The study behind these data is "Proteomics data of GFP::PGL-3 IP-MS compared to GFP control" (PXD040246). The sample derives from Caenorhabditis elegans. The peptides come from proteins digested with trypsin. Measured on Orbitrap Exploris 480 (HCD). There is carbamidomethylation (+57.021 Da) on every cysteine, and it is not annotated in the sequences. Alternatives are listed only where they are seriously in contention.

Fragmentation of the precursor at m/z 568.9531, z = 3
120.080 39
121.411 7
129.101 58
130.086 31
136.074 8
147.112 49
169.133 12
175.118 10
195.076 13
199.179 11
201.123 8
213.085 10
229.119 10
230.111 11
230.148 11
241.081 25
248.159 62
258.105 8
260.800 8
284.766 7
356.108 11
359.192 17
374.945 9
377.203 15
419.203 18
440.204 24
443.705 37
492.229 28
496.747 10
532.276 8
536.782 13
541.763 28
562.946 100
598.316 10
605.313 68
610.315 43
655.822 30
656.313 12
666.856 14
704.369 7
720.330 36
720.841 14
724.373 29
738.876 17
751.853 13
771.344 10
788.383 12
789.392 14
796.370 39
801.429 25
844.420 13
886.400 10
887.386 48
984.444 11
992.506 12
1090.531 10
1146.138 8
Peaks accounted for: y1 +K = 147.112, y2 +T = 248.159, y3 +E = 377.203, y4 +D = 492.229, y5 +I = 605.313, y6 +V = 704.369, y7 +P = 801.429, y9++ +RD = 536.782, y10++ +F = 610.315, y11++ +L = 666.856, y12++ +D = 724.373, b2 +QE = 258.105, b6 = 789.392, y1-H2O = 129.101, y1-NH3 = 130.086, y2-H2O = 230.148, y3-H2O = 359.192, b2-NH3 = 241.081, b3-NH3 = 356.108, b7-H2O = 886.400, b7-NH3 = 887.386, b7-H2O++ = 443.705, b8-NH3 = 984.444, b9-H2O++ = 541.763, b10-H2O++ = 598.316, b11-H2O++ = 655.822, b11-NH3++ = 656.313, b12-H2O++ = 720.330, b12-NH3++ = 720.841, b13-NH3++ = 771.344, a2 = 230.111, precursor-H2O+++ = 562.946, DL-CO internal = 201.123, DP internal = 213.085, DL internal = 229.119, FRD internal = 419.203, imm. F = 120.080
Best hit: QEDLFRDPVIDETK
Conf.: 99%
Other candidates: nothing close
Modified residues: none
Matched intensity: 79%
Backbone bonds with an ion: 12 of 13
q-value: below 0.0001
Taxon: Caenorhabditis elegans
Residues the ladder does not order: Q1-E2